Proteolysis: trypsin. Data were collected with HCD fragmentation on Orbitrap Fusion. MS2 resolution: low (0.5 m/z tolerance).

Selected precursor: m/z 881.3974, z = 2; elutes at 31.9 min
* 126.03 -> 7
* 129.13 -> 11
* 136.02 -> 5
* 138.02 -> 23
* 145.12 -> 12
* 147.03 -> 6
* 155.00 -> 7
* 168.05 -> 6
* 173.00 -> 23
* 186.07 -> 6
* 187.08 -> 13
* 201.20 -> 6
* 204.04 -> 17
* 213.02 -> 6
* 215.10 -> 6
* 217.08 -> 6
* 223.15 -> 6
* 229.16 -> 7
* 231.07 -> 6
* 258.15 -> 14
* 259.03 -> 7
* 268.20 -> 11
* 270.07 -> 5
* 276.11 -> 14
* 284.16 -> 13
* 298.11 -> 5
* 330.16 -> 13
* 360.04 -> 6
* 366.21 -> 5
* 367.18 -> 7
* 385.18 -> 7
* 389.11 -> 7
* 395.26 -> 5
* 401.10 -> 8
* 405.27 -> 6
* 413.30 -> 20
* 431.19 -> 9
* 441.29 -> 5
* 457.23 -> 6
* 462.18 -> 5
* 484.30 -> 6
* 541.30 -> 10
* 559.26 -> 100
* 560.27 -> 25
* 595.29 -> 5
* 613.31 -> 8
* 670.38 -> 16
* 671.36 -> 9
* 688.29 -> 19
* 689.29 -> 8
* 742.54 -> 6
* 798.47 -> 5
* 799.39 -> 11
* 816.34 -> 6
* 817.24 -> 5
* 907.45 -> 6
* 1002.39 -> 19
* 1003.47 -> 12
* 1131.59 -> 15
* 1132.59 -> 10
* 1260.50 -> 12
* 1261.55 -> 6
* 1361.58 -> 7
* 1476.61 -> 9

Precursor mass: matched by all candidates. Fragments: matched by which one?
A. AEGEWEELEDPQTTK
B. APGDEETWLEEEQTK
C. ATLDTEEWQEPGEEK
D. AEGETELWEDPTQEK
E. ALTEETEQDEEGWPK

C fits best.

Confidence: 0.99
Peak labels:
| m/z | ion |
|---|---|
| 559.26 | y_5 |
| 560.27 | y_5 iso1 |
| 173.00 | b_2 |
| 1002.39 | y_8 |
| 688.29 | y_6 |
| 1131.59 | y_9 |
| 258.15 | a_3 or y_2-H2O |
| 276.11 | y_2 |
| 1003.47 | y_8 iso1 |
| 145.12 | a_2 |
| 1260.50 | y_10 |
| 268.20 | b_3-H2O |
| 799.39 | y_7-NH3 |
| 129.13 | y_1-H2O |
| 541.30 | y_5-H2O |
| 1132.59 | y_9 iso1 |
| 1476.61 | y_12 |
| 689.29 | y_6 iso1 |
| 613.31 | b_6-H2O |
| 401.10 | b_4 |
| 155.00 | b_2-H2O |
| 1361.58 | y_11 |
| 816.34 | y_7 |
| 405.27 | y_3 |
| 484.30 | b_5-H2O |
| 1261.55 | y_10 iso1 |
| 147.03 | y_1 |
| 462.18 | y_4 |
| 798.47 | y_7-H2O |